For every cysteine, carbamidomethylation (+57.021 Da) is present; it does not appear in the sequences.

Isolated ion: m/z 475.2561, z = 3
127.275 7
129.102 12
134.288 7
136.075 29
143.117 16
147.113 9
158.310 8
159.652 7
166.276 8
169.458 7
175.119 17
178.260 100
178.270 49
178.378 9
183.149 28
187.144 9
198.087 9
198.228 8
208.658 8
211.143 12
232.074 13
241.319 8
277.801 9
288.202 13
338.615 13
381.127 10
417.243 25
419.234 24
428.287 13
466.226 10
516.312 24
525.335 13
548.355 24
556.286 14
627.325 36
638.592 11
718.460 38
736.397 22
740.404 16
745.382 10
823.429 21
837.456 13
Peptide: KDFPLSGYVELR
Confidence: firm, 99%
Monoisotopic mass: 1422.7507 Da | Intensity explained: 22% | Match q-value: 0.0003 | Protein match: NADH dehydrogenase [ubiquinone] iron-sulfur protein 3, mitochondrial (NDUFS3, A0A096MXZ0) | Measured neutral mass: 1422.746 Da | Order not shown by the fragments: K1-L5
What each peak is:
127.275 7 ?
129.102 12 ?
134.288 7 ?
136.075 29 imm. Y
143.117 16 ?
147.113 9 ?
158.310 8 ?
159.652 7 ?
166.276 8 ?
169.458 7 ?
175.119 17 y_1
178.260 100 ?
178.270 49 ?
178.378 9 ?
183.149 28 ?
187.144 9 ?
198.087 9 ?
198.228 8 ?
208.658 8 ?
211.143 12 ?
232.074 13 ?
241.319 8 ?
277.801 9 ?
288.202 13 y_2
338.615 13 ?
381.127 10 ?
417.243 25 y_3
419.234 24 ?
428.287 13 ?
466.226 10 ?
516.312 24 y_4
525.335 13 ?
548.355 24 ?
556.286 14 ?
627.325 36 ?
638.592 11 ?
718.460 38 ?
736.397 22 y_6
740.404 16 ?
745.382 10 b_7
823.429 21 y_7
837.456 13 ?

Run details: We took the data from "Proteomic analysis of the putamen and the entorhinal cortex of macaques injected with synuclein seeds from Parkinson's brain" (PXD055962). Recorded for this sample: organism: Papio (baboon). The proteins had been digested by trypsin. How were the spectra acquired? On Orbitrap Fusion Lumos, using HCD.